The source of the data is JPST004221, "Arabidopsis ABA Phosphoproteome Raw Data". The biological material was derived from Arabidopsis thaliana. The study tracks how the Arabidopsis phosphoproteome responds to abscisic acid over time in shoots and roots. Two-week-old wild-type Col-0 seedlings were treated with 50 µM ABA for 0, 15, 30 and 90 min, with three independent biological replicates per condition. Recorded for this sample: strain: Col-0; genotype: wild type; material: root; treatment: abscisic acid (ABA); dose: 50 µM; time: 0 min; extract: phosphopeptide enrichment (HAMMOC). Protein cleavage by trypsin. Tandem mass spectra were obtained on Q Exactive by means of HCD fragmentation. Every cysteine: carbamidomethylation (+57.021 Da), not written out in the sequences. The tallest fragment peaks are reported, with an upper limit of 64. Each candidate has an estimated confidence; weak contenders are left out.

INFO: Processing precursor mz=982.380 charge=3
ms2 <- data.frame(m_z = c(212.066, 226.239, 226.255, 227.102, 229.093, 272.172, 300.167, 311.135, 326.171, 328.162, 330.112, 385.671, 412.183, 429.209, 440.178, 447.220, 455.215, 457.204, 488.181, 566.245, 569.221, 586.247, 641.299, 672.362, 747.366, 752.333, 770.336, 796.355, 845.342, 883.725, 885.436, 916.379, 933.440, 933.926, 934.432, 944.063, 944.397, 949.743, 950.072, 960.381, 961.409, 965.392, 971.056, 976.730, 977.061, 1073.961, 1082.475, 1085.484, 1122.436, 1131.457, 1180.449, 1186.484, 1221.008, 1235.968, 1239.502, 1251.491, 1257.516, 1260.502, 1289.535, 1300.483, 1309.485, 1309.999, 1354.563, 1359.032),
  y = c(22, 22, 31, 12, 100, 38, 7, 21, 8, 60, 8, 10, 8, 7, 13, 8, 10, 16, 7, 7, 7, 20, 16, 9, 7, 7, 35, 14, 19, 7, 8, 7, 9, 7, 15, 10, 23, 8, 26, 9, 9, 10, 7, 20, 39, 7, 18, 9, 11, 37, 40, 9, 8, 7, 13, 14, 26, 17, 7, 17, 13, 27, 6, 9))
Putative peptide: NNVEEPEVEIES(ph)DS(ph)ETDVEGHQGDK
Conf.: medium, 80%
Observed mass: 2944.118 Da
Identified fragments: 229.093 = b2, 328.162 = b3, 1180.449 = y20²⁺, 1131.457 = y20-H3PO4²⁺, 770.336 = y7, 212.066 = b2-NH3, 311.135 = b3-NH3, 586.247 = b5, 1300.483 = y22-H2O²⁺, 1260.502 = y22-H3PO4²⁺, 641.299 = y6, 457.204 = b4, 440.178 = b4-NH3, 1309.485 = y22²⁺, 227.102 = int(EP), 455.215 = int(VEEP), 385.671 = y7²⁺, 1359.032 = y23²⁺, 1085.484 = y10, 447.220 = y4, 326.171 = int(PEV), 1235.968 = y21-H2O²⁺, 569.221 = b5-NH3, 752.333 = y7-H2O, 429.209 = y4-H2O, 300.167 = a3